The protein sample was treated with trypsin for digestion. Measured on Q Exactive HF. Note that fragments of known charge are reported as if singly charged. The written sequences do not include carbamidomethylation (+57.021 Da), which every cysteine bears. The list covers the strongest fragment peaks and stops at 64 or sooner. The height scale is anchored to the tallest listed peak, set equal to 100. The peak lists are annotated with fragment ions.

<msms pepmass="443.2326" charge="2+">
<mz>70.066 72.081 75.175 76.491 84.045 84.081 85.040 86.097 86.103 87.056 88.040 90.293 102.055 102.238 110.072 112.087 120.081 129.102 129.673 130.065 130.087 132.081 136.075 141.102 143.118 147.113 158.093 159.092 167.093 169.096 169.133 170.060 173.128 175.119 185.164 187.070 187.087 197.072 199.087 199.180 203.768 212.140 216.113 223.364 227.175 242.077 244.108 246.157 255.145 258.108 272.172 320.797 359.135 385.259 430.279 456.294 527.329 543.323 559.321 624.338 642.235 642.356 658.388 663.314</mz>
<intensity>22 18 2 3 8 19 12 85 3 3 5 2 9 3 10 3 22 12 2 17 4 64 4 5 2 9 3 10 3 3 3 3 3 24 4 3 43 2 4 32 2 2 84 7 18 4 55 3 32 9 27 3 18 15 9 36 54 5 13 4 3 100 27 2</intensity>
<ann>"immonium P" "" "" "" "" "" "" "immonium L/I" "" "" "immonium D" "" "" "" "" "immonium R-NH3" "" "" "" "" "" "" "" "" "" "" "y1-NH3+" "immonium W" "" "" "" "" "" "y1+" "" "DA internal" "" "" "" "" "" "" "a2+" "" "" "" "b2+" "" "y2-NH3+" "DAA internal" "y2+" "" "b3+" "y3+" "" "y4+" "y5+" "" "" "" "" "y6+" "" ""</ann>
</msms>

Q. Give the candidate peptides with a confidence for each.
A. GWDAALPR (prob. 99%)